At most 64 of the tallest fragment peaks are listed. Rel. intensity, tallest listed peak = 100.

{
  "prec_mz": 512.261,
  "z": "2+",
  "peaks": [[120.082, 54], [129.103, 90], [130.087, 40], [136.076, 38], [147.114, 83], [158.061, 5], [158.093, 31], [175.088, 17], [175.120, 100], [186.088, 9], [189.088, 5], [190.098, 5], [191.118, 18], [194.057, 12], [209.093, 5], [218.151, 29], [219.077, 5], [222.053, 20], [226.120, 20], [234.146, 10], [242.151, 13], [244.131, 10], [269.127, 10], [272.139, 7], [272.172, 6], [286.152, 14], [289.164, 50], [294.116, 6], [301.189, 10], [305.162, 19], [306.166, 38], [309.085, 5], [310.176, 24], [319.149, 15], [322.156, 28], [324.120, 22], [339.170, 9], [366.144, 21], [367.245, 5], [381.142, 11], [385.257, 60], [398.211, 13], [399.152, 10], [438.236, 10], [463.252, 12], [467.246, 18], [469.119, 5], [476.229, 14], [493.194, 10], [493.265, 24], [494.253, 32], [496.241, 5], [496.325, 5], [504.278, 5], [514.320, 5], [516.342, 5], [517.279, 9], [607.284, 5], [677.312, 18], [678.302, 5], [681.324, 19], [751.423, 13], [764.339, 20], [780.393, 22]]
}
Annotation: 129.103 -> y1-H2O, 147.114 -> y1, 130.087 -> y1-NH3, 136.076 -> imm(Y), 322.156 -> b6 2+, 310.176 -> y2, 780.393 -> y7, 226.120 -> b2-H2O, 681.324 -> y6, 244.131 -> b2, 438.236 -> y4
Shortlist:
1. DKVNEGAYK - 99%
Modified residues: none
Formula: C44H70N12O16
Calculated mass: 1022.5033 Da
Bond coverage: 6 of 8
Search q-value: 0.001
Observed mass: 1022.507 Da

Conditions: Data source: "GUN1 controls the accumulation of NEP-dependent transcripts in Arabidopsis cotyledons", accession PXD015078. Sample: Arabidopsis thaliana. The sample: strain: Col-0; genotype: wild type; material: seedlings (cotyledons); treatment: lincomycin; time: 6 days after sowing; extract: soluble protein fraction. enzyme=trypsin. The peptides were measured on Q Exactive.